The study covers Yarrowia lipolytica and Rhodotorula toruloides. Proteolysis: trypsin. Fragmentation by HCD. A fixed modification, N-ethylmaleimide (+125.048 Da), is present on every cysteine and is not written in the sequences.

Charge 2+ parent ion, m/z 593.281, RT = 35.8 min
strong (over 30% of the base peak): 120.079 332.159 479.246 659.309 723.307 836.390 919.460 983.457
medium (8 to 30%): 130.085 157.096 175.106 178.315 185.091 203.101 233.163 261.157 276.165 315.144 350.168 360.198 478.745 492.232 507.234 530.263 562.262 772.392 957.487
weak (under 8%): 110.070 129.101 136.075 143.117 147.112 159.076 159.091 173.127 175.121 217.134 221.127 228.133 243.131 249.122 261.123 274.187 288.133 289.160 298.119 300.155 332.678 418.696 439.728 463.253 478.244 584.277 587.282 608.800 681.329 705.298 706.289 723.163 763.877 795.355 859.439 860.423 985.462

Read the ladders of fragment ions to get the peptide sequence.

Neutral mass 1184.547 Da (precursor m/z 593.281, 2+).

y series, reading in from the C-terminus, initial value water plus a proton (19.018):
y1 175.121: +156.103 = R
y2 289.160: +114.039 = N
y3 360.198: +71.038 = A
y4 507.234: +147.036 = M(+15.99)
y6 723.307: +216.073 = a gap, perhaps D + T, or E + S
y7 836.390: +113.083 = L/I
y8 983.457: +147.067 = F
Delta mass, final y ion to intact peptide (MH+): 202.10 = perhaps T + T

b series, N-terminal residue first, counted from a proton (1.007):
b2 203.101: +202.094 = a gap, perhaps A + M, or T + T
b3 350.168: +147.067 = F
b4 463.253: +113.085 = L/I

Putting the steps together: <202.094>FL<216.073>M[Oxidation]ANR. This is not a full sequence. L is written for L/I.

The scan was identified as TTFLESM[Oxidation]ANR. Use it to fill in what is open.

The gap of 202.094 is TT, calculated 202.095.
The gap of 216.073 is ES, calculated 216.075.
Total: 1184.550 Da calculated, 1184.547 Da from the precursor.

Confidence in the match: 0.99
Marked peaks: 723.31 -> y6 | 983.46 -> y8 | 836.39 -> y7 | 332.16 -> b3-H2O | 120.08 -> F immonium | 919.46 -> y8-CH4SO | 659.31 -> y6-CH4SO | 233.16 -> int. FL-CO | 203.10 -> b2 | 175.11 -> a2 | 772.39 -> y7-CH4SO | 530.26 -> y5-CH4SO | 492.23 -> y8²⁺ | 185.09 -> b2-H2O | 350.17 -> b3 | 261.16 -> int. FL | 507.23 -> y4 | 360.20 -> y3 | 584.28 -> p-H2O²⁺ | 463.25 -> b4 | 289.16 -> y2 | 705.30 -> y6-H2O | 221.13 -> int. TF-CO | 418.70 -> y7²⁺ | 249.12 -> int. TF | 175.12 -> y1 | 243.13 -> int. LE